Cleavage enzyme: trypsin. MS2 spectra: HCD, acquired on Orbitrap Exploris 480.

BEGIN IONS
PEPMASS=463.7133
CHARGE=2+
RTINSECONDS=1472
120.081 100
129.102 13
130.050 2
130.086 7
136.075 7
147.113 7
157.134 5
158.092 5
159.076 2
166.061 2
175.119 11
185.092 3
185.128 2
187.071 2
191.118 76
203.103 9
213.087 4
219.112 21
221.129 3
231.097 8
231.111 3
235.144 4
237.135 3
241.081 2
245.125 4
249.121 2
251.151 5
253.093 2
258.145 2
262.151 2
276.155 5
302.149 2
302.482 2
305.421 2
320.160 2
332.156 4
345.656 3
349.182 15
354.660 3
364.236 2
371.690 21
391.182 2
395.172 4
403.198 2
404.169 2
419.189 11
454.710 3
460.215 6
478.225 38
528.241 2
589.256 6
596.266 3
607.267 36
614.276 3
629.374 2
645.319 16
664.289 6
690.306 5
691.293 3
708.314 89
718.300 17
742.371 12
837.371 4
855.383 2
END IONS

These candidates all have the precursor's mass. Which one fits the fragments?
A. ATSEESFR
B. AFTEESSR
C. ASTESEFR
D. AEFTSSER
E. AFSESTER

Choose B, AFTEESSR. Matched b and y ions: 2 for A, 10 for B, 3 for C, 3 for D and 5 for E.

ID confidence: near certain, 99%
Peak labels:
mz,ion
120.081,immonium F
158.092,y_1-NH3
175.119,y_1
191.118,a_2
203.103,int(TE-CO)
213.087,int(TE-H2O)
219.112,b_2
221.129,int(FT-CO)
231.097,int(TE)
231.111,int(FT-H2O)
245.125,y_2-NH3
249.121,int(FT)
262.151,y_2
302.149,b_3-H2O
320.160,b_3
332.156,y_3-NH3
345.656,y_6-H2O 2+
349.182,y_3
354.660,y_6 2+
419.189,y_7-H2O 2+
454.710,precursor-H2O 2+
460.215,y_4-H2O
478.225,y_4
589.256,y_5-H2O
607.267,y_5
690.306,y_6-H2O
691.293,y_6-NH3
708.314,y_6
837.371,y_7-H2O
855.383,y_7